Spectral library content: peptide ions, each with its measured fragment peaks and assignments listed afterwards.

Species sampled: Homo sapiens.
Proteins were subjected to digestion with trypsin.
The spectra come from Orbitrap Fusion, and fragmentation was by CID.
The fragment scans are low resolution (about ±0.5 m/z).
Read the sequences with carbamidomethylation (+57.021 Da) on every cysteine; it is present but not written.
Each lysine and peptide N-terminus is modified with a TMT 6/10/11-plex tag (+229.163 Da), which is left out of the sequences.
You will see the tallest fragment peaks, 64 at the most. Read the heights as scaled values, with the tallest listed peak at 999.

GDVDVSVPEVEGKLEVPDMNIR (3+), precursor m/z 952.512
402.26:171 = y3 or b2 / 533.29:511 = y4 / 534.37:232 = y4 13C / 616.34:493 = b4 / 617.27:118 = b4 13C
715.56:130 / 745.40:281 = y6 / 746.34:133 = y6 13C / 751.16:426 = y11++ / 752.11:70
782.56:132 / 784.53:118 / 802.44:190 = b6 / 803.45:115 = b6 13C / 820.62:65
844.38:177 = y7 / 845.46:70 = y7 13C / 865.25:232 = y13++ / 865.95:60 / 883.56:141 = b7-H2O
884.56:107 / 885.77:293 = b13++ / 900.69:117 / 901.51:342 = b7 / 902.49:121 = b7 13C
920.11:133 / 924.51:78 / 973.49:97 = y8 / 978.35:451 = y15++ / 979.24:106
989.63:146 / 1006.79:594 = b15++ / 1007.67:209 / 1027.78:126 = y16++ / 1038.98:212
1039.85:66 / 1042.49:67 / 1056.35:622 = b16++ / 1057.13:151 / 1071.37:177 = y17++
1086.57:78 = y9 / 1087.52:78 / 1097.52:61 / 1112.09:154 / 1114.52:55
1120.91:555 = y18++ / 1121.75:186 / 1127.56:109 = b9 / 1162.45:999 = b18++ / 1163.22:230
1178.28:86 = y19++ / 1210.62:55 / 1228.31:226 / 1285.35:121 = y21++ / 1314.39:64
1341.56:121 = b21++ / 1342.41:73 / 1350.01:343 / 1350.65:131 / 1351.28:121
1355.68:107 = b11 / 1356.67:64 = b11 13C / 1422.82:57 / 1423.82:71
Estimated probability: 99%

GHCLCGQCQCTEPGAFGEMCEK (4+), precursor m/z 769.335
333.27:43 = y3++ / 376.30:166 = y1 / 377.23:32 = y1 13C / 398.84:79 / 487.38:29 = y2-H2O
491.87:49 / 505.38:222 = y2 / 506.37:62 = y2 13C / 559.25:77 / 560.25:43
565.25:32 / 565.86:44 / 649.49:63 / 665.42:339 = y3 / 666.44:149 = y3 13C
667.41:31 / 678.10:164 = y10++ / 678.98:41 / 698.65:132 / 717.44:43
731.57:29 / 742.42:36 = y11++ / 745.75:36 / 746.55:41 / 748.27:34
749.12:41 / 751.60:33 / 754.41:57 / 757.74:167 / 760.35:37
796.52:158 = y4 or b11++ / 797.49:64 / 798.60:47 / 804.35:129 / 805.22:46
850.40:31 / 851.69:54 / 852.51:40 / 857.70:53 / 858.49:35
861.12:999 = b12++ / 862.03:281 / 862.94:45 / 894.56:33 / 900.76:61
938.13:37 = b14++ / 964.67:39 / 973.71:321 = b15++ / 974.58:99 / 979.42:42
980.40:37 / 982.50:63 = y6 / 983.52:49 = y6 13C / 994.51:35 / 1047.29:237 = b16++
1048.12:104 / 1075.78:62 / 1076.57:43 / 1140.31:507 = b18++ / 1141.10:251
1141.96:51 / 1195.67:42 / 1206.13:178 / 1207.00:37
Estimated probability: 99%

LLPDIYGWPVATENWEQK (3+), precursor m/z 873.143
376.28:125 = y1 / 504.45:176 = y2 / 562.44:74 / 580.44:123 / 594.37:170
618.46:81 / 633.41:217 = y3 / 634.48:95 = y3 13C / 643.17:169 = b9++ / 644.44:74
698.65:76 / 707.31:221 / 716.19:566 = y10++ / 727.97:116 = b11++ / 769.75:106 = b12-H2O++
781.48:147 = b5 / 808.93:104 = y11++ / 819.52:104 = y4 / 820.76:125 / 834.31:220
837.50:72 = y12++ / 838.47:77 / 841.50:95 / 843.81:98 / 845.75:190
849.34:222 / 852.74:129 / 855.47:121 / 861.06:195 / 861.95:240
917.36:71 / 933.53:304 = y5 / 934.71:198 = y5 13C / 941.54:72 / 942.41:87
944.64:241 = b6 / 975.79:85 = y14++ / 977.02:88 / 983.92:82 / 985.08:112
993.31:467 = b15++ / 1001.59:326 = b7 / 1002.66:226 = b7 13C / 1003.67:80 / 1019.29:98
1028.79:89 / 1039.53:112 / 1044.48:80 / 1055.66:96 / 1062.71:166 = y6
1063.64:138 = y6 13C / 1113.34:74 / 1121.98:122 = b17++ / 1163.73:184 = y7 / 1164.63:87 = y7 13C
1187.74:999 = b8 / 1188.73:506 = b8 13C / 1189.66:218 / 1234.72:110 = y8 / 1383.95:80 = b10
1384.93:73 = b10 13C / 1412.79:87 = y10-H2O / 1430.83:209 = y10 / 1431.90:109 = y10 13C
Estimated probability: 99%

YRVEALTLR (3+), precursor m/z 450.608
275.15:124 / 288.22:109 = y2 / 331.09:115 / 359.17:103 / 369.27:126
376.30:201 / 380.84:277 / 386.62:128 / 389.20:215 = y3 or b4++ / 395.76:515
399.11:108 / 401.48:215 = y7++ / 402.78:131 / 410.90:157 / 413.90:94
417.59:188 / 424.81:128 / 426.37:181 / 427.49:122 / 429.19:290
430.17:285 / 432.19:183 / 433.27:176 / 434.67:999 / 435.84:425
437.09:107 / 437.91:163 / 439.32:249 / 441.44:140 / 442.09:111
443.91:343 / 444.78:268 / 458.87:113 / 470.35:99 / 473.52:102
475.16:140 / 475.91:159 / 487.36:197 / 500.60:113 / 501.23:95
502.37:136 = y4 / 513.25:144 / 517.91:99 / 519.46:144 / 522.76:163
523.70:164 / 531.89:531 = b7++ / 533.42:237 / 535.63:92 / 538.27:97
540.26:103 / 542.99:206 / 553.36:534 / 573.56:204 / 588.52:268 = b8++
589.39:228 / 590.32:93 / 592.78:152 / 593.65:96 / 596.64:356
597.79:303 / 615.29:93 / 624.10:180 / 625.94:107
Estimated probability: 90%